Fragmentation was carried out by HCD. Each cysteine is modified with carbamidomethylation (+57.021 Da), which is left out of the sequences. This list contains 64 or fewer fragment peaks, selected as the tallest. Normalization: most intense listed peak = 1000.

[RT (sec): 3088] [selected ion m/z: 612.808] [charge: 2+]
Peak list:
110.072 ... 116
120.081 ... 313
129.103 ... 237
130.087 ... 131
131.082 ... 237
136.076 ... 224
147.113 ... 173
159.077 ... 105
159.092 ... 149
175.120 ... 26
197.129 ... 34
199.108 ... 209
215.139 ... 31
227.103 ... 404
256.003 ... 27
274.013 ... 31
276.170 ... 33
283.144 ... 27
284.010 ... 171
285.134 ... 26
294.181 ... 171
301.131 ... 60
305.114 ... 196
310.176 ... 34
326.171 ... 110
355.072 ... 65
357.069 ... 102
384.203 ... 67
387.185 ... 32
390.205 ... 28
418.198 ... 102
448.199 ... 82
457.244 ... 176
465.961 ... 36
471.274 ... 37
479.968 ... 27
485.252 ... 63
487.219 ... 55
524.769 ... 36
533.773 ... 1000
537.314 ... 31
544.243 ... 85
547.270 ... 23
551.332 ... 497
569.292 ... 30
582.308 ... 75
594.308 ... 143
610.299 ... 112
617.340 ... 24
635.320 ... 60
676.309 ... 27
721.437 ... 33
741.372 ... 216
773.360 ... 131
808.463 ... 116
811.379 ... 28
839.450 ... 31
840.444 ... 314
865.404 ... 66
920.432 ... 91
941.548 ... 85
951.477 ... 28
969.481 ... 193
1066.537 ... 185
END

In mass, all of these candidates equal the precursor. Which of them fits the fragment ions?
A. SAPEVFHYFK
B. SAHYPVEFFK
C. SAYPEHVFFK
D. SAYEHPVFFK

Answer A: SAPEVFHYFK. The number of matched b and y ions is 12 for A, 6 for B, 6 for C and 6 for D.

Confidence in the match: 99%
Assignments: y1 +K at 147.11; y2 +F at 294.18; y3 +Y at 457.24; y4 +H at 594.31; y5 +F at 741.37; y6 +V at 840.44; y7 +E at 969.48; y7^2 at 485.25; y8 +P at 1066.54; y8^2 at 533.77; y9^2 +A at 569.29; b2 +SA at 159.08; y1-H2O at 129.10; y1-NH3 at 130.09; y2-H2O at 276.17; y7-H2O at 951.48; y8-H2O^2 at 524.77; a2 at 131.08; int. PE-CO at 199.11; int. PE at 227.10; int. FH at 285.13; int. HY at 301.13; int. PEV at 326.17; int. VFH at 384.20; int. FHY at 448.20; int. VFHY at 547.27; int. PEVFH at 610.30; int. PEVFHY at 773.36; Imm-H at 110.07; Imm-F at 120.08; Imm-Y at 136.08